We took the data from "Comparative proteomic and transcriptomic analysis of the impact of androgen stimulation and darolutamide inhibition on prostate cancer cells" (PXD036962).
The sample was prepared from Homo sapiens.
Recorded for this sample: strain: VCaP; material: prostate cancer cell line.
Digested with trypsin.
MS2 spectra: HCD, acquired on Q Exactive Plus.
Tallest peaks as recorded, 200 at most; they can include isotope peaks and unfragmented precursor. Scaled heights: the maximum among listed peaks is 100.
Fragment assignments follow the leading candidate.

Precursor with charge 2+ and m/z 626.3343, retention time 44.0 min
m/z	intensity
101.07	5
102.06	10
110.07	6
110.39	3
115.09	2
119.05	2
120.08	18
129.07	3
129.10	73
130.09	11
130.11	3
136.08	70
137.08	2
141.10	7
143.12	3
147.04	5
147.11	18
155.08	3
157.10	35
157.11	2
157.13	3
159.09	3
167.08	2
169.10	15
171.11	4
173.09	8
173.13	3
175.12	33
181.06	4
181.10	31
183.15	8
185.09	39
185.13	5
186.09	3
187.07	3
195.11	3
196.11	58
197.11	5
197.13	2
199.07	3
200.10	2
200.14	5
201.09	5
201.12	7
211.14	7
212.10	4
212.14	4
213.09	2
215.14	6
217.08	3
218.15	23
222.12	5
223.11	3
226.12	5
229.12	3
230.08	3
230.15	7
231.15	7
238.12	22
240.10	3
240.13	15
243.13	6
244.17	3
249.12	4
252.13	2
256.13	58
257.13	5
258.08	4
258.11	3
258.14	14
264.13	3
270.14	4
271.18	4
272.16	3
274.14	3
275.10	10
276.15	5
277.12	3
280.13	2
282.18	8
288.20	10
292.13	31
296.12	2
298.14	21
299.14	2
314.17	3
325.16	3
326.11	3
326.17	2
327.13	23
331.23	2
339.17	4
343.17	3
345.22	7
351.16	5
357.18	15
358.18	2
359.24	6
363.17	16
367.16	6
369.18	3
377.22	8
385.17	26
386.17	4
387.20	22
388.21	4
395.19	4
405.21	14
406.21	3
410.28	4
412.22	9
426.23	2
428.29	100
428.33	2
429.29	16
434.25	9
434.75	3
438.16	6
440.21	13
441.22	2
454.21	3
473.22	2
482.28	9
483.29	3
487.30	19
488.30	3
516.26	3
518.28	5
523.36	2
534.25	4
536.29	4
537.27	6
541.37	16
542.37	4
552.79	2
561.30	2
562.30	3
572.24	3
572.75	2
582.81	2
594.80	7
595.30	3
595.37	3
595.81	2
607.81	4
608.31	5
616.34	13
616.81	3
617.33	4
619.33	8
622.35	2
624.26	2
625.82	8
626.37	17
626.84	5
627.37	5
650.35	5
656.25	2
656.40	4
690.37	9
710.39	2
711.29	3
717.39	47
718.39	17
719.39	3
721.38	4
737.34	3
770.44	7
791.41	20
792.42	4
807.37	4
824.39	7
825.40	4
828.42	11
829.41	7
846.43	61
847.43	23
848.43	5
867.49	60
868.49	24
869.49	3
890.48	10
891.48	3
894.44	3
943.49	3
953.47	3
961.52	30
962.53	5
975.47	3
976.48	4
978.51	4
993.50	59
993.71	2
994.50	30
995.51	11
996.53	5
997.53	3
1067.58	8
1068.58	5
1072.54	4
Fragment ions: y1 = 147.11 | y2 = 218.15 | y3 = 331.23 | y4 = 428.29 | y5 = 541.37 | y6 = 656.40 | y7 = 770.44 | y8 = 867.49 | y8²⁺ = 434.25 | y9 = 996.53 | y10 = 1067.58 | y11²⁺ = 582.81 | b2 = 185.09 | b3 = 256.13 | b4 = 385.17 | b7 = 711.29 | y1-H2O = 129.10 | y1-NH3 = 130.09 | y2-H2O = 200.14 | y2-NH3 = 201.12 | y4-H2O = 410.28 | b2-H2O = 167.08 | b3-H2O = 238.12 | b4-H2O = 367.16 | a2 = 157.10 | a4 = 357.18 | parent-H2O²⁺ = 617.33 | int. PAE-H2O = 280.13 | int. PIA = 282.18 | int. PAE = 298.14 | int. DIP = 326.17 | int. PND = 327.13 | int. PAEP = 395.19 | int. PNDI = 440.21 | int. PNDIP = 537.27 | int. PAEPND = 624.26 | int. PNDIPI = 650.35 | immonium E = 102.06 | y1-H2O isotope = 130.11 | b2 isotope = 186.09 | b3 isotope = 257.13 | int. PAE isotope = 299.14 | a4 isotope = 358.18 | b4 isotope = 386.17 | y4 isotope = 429.29 | y8²⁺ isotope = 434.75 | int. PNDI isotope = 441.22 | y5 isotope = 542.37 | y8 isotope = 868.49 | y8 2nd isotope = 869.49 | y9 isotope = 997.53 | y10 isotope = 1068.58
Peptide call: SPAEPNDIPIAK
Confidence in the match: 99%
Modifications: none | Precursor error: +2.7 ppm | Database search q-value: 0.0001 | Species: Homo sapiens